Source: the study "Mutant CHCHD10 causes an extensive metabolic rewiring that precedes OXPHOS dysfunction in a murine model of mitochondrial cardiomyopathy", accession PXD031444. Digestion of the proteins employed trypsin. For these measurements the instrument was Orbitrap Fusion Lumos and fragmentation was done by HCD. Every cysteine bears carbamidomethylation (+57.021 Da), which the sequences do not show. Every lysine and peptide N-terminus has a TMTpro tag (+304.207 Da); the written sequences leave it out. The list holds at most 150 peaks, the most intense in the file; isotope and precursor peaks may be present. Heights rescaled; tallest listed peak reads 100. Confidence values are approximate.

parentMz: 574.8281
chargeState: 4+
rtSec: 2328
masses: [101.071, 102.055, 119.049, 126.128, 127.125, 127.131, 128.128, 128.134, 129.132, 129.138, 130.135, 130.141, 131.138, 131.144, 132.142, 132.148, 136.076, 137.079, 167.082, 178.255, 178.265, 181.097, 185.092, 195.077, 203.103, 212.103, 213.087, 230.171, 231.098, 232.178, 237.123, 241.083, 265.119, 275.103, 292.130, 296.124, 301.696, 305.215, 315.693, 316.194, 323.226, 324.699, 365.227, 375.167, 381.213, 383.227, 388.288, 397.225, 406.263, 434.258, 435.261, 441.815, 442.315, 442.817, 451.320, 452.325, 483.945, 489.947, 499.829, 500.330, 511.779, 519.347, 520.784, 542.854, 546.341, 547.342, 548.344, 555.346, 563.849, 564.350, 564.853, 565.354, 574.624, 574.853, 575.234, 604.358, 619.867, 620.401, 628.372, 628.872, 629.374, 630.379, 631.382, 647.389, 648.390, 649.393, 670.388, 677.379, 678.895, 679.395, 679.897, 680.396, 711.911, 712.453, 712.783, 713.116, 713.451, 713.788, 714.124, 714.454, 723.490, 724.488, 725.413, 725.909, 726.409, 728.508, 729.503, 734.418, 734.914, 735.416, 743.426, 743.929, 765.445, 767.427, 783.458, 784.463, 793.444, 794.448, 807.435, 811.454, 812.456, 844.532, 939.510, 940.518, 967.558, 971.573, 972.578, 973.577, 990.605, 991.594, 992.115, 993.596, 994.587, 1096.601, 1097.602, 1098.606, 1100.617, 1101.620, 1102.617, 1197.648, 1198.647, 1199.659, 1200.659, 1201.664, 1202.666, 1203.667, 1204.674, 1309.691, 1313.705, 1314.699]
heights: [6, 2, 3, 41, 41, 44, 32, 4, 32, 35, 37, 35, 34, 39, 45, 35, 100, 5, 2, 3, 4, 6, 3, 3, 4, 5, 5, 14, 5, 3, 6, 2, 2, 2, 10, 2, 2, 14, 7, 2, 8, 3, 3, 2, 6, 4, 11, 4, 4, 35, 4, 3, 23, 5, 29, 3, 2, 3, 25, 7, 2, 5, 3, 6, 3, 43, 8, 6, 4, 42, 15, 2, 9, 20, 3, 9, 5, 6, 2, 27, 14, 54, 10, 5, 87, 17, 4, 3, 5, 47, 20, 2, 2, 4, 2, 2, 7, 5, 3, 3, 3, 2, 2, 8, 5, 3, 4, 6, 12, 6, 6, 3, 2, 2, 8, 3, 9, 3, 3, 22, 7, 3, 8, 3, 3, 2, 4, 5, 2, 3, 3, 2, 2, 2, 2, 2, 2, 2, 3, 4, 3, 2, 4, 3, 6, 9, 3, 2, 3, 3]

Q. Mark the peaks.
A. 101.071 (Q immonium) | 102.055 (E immonium) | 126.128 (reporter) | 127.125 (reporter) | 127.131 (reporter) | 128.128 (reporter) | 128.134 (reporter) | 129.132 (reporter) | 129.138 (reporter) | 130.135 (reporter) | 130.141 (reporter) | 131.138 (reporter) | 131.144 (reporter) | 132.142 (reporter) | 132.148 (reporter) | 136.076 (Y immonium) | 137.079 (Y immonium iso1) | 203.103 (int. TE-CO) | 213.087 (int. TE-H2O) | 231.098 (int. TE) | 237.123 (int. TY-CO) | 265.119 (int. TY) | 292.130 (int. YQ) | 305.215 (intact tag) | 406.263 (a1) | 434.258 (b1) | 435.261 (b1 iso1) | 442.315 (y2++) | 442.817 (y2++ iso1) | 451.320 (y1) | 452.325 (y1 iso1) | 499.829 (y3++) | 500.330 (y3++ iso1) | 519.347 (a2) | 547.342 (b2) | 548.344 (b2 iso1) | 555.346 (y4-H2O++) | 564.350 (y4++) | 564.853 (y4++ iso1) | 565.354 (y4++ iso2) | 619.867 (y5-H2O++) | 620.401 (a3) | 628.872 (y5++) | 629.374 (y5++ iso1) | 630.379 (b3-H2O) | 631.382 (b3-H2O iso1) | 648.390 (b3) | 649.393 (b3 iso1) | 670.388 (y6-H2O++) | 677.379 (int. EDK) | 679.395 (y6++) | 679.897 (y6++ iso1) | 680.396 (y6++ iso2) | 734.418 (y7-H2O++) | 734.914 (y7-NH3++) | 735.416 (y7-NH3++ iso1) | 743.426 (y7++) | 743.929 (y7++ iso1) | 783.458 (a4) | 784.463 (a4 iso1) | 793.444 (b4-H2O) | 794.448 (b4-H2O iso1) | 811.454 (b4) | 812.456 (b4 iso1) | 939.510 (b5) | 940.518 (b5 iso1)

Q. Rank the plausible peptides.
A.
* ELTYQTEEDKK [99%]

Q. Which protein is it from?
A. Myosin-6 (Myh6, Q02566), residues 1851 to 1861.

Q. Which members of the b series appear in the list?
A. b1, b2, b3, b4 and b5.